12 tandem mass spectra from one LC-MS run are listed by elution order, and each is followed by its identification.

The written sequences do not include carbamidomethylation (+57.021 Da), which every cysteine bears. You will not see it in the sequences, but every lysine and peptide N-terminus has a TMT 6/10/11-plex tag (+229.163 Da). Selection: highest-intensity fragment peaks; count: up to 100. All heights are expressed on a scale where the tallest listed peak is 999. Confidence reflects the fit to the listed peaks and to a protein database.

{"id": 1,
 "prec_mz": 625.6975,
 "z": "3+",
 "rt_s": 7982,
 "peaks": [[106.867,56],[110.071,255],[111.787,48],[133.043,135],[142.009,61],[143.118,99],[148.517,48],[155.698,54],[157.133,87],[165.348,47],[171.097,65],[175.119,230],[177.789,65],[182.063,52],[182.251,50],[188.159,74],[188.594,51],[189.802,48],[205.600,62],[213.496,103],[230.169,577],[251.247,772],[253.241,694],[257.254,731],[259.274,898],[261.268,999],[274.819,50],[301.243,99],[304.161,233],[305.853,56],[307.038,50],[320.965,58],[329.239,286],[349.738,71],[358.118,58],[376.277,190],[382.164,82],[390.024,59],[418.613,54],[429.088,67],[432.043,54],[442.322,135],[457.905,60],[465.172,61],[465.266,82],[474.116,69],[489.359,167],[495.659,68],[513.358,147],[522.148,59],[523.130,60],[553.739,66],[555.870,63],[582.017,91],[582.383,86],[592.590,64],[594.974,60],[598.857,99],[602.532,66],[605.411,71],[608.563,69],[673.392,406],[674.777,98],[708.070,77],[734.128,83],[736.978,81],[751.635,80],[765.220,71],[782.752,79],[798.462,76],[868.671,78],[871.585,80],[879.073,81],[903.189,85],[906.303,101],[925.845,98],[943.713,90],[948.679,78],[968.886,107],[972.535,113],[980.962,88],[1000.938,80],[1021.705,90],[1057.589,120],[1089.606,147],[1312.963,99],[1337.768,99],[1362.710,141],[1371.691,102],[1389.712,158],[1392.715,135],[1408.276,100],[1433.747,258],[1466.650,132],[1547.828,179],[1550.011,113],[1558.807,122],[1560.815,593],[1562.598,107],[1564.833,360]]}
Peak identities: y1+ (175.119), y2+ (304.161), y7+ (1089.606), y9+ (1362.710), y10+ (1433.747), b1+ (329.239), b2+ (442.322), b3+ (513.358), b4+ (673.392), b7+ (972.535), a1+ (301.243), C(cam) immonium (133.043), whole tag (230.169)
Sequence: VIACIGEKIEER
Certainty: 90%

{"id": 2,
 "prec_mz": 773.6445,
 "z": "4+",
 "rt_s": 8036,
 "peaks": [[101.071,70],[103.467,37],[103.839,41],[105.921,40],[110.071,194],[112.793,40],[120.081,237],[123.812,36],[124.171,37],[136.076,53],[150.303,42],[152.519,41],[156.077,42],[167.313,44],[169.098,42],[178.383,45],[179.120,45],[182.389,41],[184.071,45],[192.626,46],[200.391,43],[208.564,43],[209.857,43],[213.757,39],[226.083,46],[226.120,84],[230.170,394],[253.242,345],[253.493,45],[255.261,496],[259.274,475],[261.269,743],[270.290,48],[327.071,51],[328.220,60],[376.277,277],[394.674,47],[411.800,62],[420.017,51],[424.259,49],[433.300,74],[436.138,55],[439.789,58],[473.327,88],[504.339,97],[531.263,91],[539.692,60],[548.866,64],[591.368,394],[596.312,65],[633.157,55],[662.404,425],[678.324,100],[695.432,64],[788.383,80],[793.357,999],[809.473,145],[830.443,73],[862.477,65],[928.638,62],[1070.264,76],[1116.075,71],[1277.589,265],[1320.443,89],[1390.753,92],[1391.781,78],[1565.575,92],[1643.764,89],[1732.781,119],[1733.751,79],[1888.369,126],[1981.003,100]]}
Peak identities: y1+ (376.277), y2+ (504.339), y3+ (591.368), y4+ (662.404), y5+ (809.473), b3+ (531.263), b4+ (678.324), b5+ (793.357), b10+ (1277.589), Q immonium (101.071), H immonium (110.071), F immonium (120.081), whole tag (230.170)
Sequence: ADDFDPQTASHIGLQAGSNQFASQK
Certainty: 90%

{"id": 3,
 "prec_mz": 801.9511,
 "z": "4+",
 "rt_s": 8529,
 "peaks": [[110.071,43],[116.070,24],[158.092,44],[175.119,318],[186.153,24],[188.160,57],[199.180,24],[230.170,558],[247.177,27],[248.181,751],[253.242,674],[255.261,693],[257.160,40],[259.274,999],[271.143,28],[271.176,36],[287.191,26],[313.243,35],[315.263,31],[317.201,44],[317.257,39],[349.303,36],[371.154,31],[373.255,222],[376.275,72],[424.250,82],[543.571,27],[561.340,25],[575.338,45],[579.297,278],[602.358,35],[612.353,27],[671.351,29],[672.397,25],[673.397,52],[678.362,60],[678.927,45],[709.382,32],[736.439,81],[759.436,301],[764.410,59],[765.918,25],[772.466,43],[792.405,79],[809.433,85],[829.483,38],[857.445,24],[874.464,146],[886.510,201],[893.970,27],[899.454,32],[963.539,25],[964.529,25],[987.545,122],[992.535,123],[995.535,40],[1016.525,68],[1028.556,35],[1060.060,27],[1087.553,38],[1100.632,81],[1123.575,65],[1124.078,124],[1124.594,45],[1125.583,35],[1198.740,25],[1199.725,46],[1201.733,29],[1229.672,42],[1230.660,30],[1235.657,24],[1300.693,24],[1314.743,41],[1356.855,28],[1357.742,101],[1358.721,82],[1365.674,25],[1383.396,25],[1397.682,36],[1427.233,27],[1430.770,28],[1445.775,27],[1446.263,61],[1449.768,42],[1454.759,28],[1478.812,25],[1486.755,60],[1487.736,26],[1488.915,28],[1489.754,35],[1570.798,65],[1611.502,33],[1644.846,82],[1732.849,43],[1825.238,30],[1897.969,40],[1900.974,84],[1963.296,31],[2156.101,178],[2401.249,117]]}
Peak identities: y1+ (175.119), y6+ (602.358), y7+ (673.397), y8+ (772.466), y9+ (829.483), y10+ (886.510), y12+ (1356.855), y12++ (678.927), y13++ (736.439), y19++ (1028.556), y24+++ (963.539), b1+ (317.201), b3+ (579.297), b4+ (678.362), b5+ (792.405), b6++ (575.338), y1-NH3+ (158.092), y2-NH3+ (271.176), b7-NH3+ (1229.672), a5+ (764.410), whole tag (230.170)
Sequence: SFDVNKPGSEVDDLKGGVAGGSILR
Certainty: 99%

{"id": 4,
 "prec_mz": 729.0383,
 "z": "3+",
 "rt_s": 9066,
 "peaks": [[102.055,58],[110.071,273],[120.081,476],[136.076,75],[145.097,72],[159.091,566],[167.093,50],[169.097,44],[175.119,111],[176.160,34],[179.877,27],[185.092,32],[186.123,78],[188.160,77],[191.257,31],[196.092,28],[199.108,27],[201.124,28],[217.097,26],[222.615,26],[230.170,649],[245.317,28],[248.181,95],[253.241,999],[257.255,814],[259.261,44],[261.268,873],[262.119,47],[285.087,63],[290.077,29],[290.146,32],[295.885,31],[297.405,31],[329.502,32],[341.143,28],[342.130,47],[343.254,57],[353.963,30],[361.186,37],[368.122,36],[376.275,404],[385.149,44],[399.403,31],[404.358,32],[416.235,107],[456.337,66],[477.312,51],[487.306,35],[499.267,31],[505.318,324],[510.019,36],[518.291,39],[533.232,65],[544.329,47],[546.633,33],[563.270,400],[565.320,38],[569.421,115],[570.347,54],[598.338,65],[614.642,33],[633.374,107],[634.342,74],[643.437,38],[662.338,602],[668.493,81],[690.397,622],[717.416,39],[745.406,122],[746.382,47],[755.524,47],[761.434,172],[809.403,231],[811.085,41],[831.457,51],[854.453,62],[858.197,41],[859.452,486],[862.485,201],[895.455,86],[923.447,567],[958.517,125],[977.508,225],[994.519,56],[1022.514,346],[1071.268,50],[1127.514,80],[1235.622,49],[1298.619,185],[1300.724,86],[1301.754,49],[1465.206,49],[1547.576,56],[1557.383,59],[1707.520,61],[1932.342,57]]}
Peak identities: y1+ (376.275), y2+ (505.318), y3+ (633.374), y4+ (690.397), y5+ (761.434), y6+ (862.485), y7+ (977.508), b2+ (416.235), b3+ (563.270), b4+ (662.338), b5+ (809.403), b6+ (923.447), b7+ (1022.514), y2-H2O+ (487.306), b3-CH4SO+ (499.267), b4-CH4SO+ (598.338), b5-CH4SO+ (745.406), b6-CH4SO+ (859.452), b7-CH4SO+ (958.517), a4+ (634.342), a6+ (895.455), a7+ (994.519), FN internal (262.119), VFN internal (361.186), E immonium (102.055), F immonium (120.081), W immonium (159.091), whole tag (230.170)
Sequence: GEM[Oxidation]VFNVWDTAGQEK
Certainty: 99%

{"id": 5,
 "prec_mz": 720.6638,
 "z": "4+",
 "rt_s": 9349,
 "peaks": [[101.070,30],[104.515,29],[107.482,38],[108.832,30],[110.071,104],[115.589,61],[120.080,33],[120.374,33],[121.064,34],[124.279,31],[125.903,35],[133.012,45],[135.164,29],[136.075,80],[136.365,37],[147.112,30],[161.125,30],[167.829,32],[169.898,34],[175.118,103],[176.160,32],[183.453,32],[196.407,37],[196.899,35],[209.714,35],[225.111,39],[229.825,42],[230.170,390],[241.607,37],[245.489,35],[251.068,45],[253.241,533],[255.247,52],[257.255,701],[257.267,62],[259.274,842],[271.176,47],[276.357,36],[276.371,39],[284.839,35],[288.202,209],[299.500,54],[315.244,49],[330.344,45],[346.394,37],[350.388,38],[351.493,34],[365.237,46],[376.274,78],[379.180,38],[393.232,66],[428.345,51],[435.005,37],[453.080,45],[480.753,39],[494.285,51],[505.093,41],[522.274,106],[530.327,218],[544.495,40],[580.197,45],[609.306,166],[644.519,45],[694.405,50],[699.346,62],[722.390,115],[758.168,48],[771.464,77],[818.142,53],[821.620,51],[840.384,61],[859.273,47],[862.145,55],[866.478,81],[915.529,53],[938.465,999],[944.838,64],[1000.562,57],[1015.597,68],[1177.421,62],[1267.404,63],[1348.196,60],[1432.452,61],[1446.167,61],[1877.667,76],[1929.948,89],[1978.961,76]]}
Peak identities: y1+ (175.118), y2+ (288.202), y4+ (530.327), b1+ (393.232), b2+ (522.274), b3+ (609.306), b4+ (722.390), b6+ (938.465), y2-NH3+ (271.176), a1+ (365.237), a2+ (494.285), Y immonium (136.075), whole tag (230.170)
Sequence: YESLTDPSKLDLGKDLEIR
Certainty: 90%

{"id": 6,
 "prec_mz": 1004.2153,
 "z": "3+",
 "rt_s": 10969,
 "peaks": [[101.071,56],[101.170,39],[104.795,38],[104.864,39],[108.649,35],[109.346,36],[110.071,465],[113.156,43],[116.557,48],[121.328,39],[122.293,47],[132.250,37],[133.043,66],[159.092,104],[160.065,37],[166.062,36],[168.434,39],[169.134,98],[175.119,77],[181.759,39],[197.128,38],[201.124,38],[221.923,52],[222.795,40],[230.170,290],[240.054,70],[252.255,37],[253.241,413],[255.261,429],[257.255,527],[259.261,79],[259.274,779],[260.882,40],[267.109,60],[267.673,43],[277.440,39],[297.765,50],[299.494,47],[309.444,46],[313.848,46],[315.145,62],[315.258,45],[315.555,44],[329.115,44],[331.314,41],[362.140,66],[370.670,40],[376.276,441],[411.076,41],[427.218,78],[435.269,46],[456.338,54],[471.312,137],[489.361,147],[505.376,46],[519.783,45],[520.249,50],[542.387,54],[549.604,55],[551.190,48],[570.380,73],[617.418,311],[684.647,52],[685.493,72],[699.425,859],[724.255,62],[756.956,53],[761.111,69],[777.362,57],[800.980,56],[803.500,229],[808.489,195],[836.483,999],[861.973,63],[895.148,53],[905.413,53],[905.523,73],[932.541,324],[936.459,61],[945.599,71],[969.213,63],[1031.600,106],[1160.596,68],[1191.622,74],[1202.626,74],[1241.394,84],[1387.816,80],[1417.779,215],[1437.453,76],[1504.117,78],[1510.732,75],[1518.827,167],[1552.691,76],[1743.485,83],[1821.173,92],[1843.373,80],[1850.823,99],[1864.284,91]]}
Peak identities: y1+ (376.276), y2+ (489.361), y3+ (617.418), y4+ (803.500), y5+ (932.541), y6+ (1031.600), y10+ (1417.779), y11+ (1518.827), b2+ (471.312), b3+ (570.380), b4+ (699.425), b5+ (836.483), a1+ (315.258), a3+ (542.387), a5+ (808.489), PV-CO internal (169.134), PV internal (197.128), VT internal (201.124), EH internal (267.109), WQ internal (315.145), TEM internal (362.140), PVTE internal (427.218), Q immonium (101.071), H immonium (110.071), W immonium (159.092), whole tag (230.170)
Sequence: LQVEHPVTEMVTGTDLVEWQIK
Certainty: 99%

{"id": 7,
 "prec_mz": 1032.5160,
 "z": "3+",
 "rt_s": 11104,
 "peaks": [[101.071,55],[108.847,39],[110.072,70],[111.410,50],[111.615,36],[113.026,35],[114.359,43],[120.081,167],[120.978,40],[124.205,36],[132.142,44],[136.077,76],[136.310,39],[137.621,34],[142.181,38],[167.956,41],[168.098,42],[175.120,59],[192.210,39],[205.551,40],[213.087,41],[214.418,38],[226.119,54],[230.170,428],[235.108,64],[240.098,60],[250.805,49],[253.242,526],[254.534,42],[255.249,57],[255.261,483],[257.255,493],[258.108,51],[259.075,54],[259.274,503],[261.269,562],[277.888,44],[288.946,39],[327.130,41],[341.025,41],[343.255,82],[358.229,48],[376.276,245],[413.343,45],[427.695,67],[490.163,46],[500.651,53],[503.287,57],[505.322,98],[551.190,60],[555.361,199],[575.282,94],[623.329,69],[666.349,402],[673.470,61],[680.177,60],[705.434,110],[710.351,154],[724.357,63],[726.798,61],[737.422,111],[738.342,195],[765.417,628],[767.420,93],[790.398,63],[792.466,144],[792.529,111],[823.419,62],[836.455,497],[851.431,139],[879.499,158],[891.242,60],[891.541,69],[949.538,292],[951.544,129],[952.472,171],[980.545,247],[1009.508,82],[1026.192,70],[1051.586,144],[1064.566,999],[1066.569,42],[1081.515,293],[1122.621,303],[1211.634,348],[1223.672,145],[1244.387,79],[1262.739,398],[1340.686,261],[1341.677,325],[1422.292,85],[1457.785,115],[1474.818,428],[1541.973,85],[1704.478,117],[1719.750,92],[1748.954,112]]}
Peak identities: y1+ (376.276), y2+ (505.322), y4+ (705.434), y5+ (792.466), y6+ (879.499), y7+ (980.545), y8+ (1051.586), y9+ (1122.621), y10+ (1223.672), b1+ (343.255), b2+ (503.287), b3+ (666.349), b4+ (765.417), b5+ (836.455), b6+ (949.538), b7+ (1064.566), b8+ (1211.634), b9+ (1340.686), a4+ (737.422), Q immonium (101.071), F immonium (120.081), Y immonium (136.077), whole tag (230.170), b9+ isotope (1341.677)
Sequence: LCYVALDFEQEM[Oxidation]QTAATSSSLEK
Certainty: 99%

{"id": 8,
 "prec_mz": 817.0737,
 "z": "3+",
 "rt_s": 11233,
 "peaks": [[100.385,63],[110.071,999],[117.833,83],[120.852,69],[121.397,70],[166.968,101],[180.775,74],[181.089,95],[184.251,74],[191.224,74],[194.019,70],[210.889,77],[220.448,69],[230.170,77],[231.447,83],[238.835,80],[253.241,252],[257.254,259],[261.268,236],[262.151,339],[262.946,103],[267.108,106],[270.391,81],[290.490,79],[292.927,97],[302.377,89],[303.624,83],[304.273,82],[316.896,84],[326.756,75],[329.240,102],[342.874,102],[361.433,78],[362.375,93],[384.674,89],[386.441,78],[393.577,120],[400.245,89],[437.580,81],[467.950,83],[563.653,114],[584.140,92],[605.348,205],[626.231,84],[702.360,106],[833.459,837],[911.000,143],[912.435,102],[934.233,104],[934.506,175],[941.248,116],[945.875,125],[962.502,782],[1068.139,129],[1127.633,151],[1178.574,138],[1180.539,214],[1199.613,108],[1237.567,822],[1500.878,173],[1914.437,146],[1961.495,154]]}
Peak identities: y2+ (262.151), y11+ (1180.539), y12+ (1237.567), b1+ (329.240), b3+ (605.348), b5+ (833.459), b6+ (962.502), a6+ (934.506), EH internal (267.108), H immonium (110.071), whole tag (230.170)
Sequence: VFEIDEHIGCAMSGLIADSR
Certainty: 90%

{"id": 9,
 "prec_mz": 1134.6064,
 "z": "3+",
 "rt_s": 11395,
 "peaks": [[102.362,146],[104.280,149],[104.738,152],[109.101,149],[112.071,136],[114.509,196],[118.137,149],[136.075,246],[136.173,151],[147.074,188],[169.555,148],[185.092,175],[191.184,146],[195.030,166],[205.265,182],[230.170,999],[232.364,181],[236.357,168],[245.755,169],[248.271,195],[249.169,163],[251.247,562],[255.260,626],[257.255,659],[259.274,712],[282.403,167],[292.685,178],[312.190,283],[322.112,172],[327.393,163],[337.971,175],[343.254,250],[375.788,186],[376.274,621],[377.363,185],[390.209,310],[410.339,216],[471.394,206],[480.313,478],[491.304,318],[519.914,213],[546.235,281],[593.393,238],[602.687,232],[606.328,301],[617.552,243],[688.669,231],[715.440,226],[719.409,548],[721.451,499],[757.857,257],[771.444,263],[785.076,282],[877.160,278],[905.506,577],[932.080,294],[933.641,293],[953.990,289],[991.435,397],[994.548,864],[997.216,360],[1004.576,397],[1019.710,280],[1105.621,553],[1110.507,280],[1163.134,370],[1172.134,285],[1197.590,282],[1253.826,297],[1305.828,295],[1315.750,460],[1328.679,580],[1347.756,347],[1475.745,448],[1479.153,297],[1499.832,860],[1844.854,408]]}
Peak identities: y1+ (376.274), y2+ (491.304), y3+ (606.328), y4+ (719.409), y6+ (905.506), y7+ (1004.576), y8+ (1105.621), y10+ (1315.750), y12+ (1499.832), b1+ (343.254), b2+ (480.313), b3+ (593.393), b4+ (721.451), b7+ (994.548), b10+ (1328.679), b11+ (1475.745), b9-NH3+ (1197.590), PLT internal (312.190), Y immonium (136.075), whole tag (230.170)
Sequence: LHLQGTDYGNFLANEPSPLTVSVIDDK
Certainty: 99%

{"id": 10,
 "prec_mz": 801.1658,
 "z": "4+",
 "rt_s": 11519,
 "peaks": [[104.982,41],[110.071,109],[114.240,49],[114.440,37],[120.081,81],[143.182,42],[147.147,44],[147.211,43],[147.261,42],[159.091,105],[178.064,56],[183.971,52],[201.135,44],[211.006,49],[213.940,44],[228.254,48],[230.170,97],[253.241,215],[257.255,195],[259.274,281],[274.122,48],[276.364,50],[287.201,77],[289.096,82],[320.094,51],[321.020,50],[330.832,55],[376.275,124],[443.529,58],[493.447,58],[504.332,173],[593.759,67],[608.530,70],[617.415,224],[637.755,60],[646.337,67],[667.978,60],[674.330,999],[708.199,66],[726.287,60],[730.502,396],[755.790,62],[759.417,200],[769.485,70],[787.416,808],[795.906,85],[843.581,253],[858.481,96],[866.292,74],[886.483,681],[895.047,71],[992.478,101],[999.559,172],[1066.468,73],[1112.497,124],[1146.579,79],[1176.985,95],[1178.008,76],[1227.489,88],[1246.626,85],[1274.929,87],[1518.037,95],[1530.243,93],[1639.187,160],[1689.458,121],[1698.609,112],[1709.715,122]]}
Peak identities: y1+ (376.275), y2+ (504.332), y3+ (617.415), y4+ (730.502), y5+ (843.581), b5+ (674.330), b6+ (787.416), b7+ (886.483), b8+ (999.559), a5+ (646.337), a6+ (759.417), a7+ (858.481), IC internal (274.122), CQ internal (289.096), H immonium (110.071), F immonium (120.081), W immonium (159.091), whole tag (230.170)
Sequence: DAGSNLVICQWGFDDEANHLLLQK
Certainty: 90%

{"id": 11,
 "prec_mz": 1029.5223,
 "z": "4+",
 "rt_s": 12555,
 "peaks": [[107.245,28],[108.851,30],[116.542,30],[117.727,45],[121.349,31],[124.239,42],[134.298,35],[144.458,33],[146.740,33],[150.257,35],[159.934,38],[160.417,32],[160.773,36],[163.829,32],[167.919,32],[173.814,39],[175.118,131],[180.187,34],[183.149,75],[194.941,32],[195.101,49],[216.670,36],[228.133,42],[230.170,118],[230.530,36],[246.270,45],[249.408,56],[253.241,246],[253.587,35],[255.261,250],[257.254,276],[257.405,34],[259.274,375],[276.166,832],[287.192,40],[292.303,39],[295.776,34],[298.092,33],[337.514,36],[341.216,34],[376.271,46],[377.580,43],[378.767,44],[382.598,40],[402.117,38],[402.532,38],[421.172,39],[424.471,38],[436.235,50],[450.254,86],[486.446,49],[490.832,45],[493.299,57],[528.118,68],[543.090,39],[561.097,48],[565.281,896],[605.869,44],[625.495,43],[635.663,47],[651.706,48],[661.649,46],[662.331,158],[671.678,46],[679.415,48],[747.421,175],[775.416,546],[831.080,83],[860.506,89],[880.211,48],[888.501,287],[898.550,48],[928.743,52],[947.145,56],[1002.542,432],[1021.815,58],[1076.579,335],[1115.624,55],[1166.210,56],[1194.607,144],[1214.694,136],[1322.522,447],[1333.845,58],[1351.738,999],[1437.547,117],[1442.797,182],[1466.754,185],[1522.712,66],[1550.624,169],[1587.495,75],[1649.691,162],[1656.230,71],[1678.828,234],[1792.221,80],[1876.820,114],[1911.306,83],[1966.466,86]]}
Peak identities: y1+ (175.118), y2+ (276.166), y9+ (1351.738), y10+ (1466.754), y12+ (1678.828), b1+ (287.192), b2+ (450.254), b3+ (565.281), b4+ (662.331), b5+ (775.416), b6+ (888.501), b7+ (1002.542), b8+ (1115.624), b9+ (1214.694), b11+ (1442.797), a5+ (747.421), a6+ (860.506), LN internal (228.133), LLN internal (341.216), whole tag (230.170)
Sequence: GYDPLLNLVLDGCTEYLRDPDDPYKLTEDTR
Certainty: 99%

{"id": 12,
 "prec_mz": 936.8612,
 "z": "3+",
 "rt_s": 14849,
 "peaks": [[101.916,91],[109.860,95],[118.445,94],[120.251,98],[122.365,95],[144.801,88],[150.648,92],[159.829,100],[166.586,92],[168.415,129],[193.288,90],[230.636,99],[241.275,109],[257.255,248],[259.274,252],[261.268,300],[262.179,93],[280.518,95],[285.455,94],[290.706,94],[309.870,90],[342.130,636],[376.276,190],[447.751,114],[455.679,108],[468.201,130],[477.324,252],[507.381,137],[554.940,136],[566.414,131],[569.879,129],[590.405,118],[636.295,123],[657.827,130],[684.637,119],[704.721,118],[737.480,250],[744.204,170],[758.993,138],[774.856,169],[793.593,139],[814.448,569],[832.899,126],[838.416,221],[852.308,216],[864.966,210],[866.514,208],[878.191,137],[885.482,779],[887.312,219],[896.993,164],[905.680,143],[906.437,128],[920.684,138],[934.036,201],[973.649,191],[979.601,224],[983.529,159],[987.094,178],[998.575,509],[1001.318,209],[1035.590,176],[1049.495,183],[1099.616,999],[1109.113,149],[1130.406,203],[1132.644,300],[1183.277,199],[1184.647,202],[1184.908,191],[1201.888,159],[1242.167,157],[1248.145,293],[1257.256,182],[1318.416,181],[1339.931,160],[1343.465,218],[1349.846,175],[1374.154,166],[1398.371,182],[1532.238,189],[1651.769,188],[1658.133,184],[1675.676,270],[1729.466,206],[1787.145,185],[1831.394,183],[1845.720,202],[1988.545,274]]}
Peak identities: y1+ (376.276), y2+ (477.324), y3+ (590.405), y4+ (737.480), y5+ (866.514), y6+ (979.601), b6+ (814.448), b7+ (885.482), b8+ (998.575), b9+ (1099.616), y13-H2O++ (896.993), PED internal (342.130)
Sequence: AVVGEEALTPEDLLYLEFLTK
Certainty: 99%

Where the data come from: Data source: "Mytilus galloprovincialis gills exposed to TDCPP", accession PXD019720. The origin of the sample is Mytilus galloprovincialis. Sample conditions: run type: fraction series; material: gills; mixed conditions: control, solvent control (acetone) and TDCPP 10 µg/L at 7 and 28 days; extract: high pH reversed-phase peptide fraction; fraction: fraction 5. Enzymatic digestion was performed using trypsin. Recorded on LTQ Orbitrap Elite.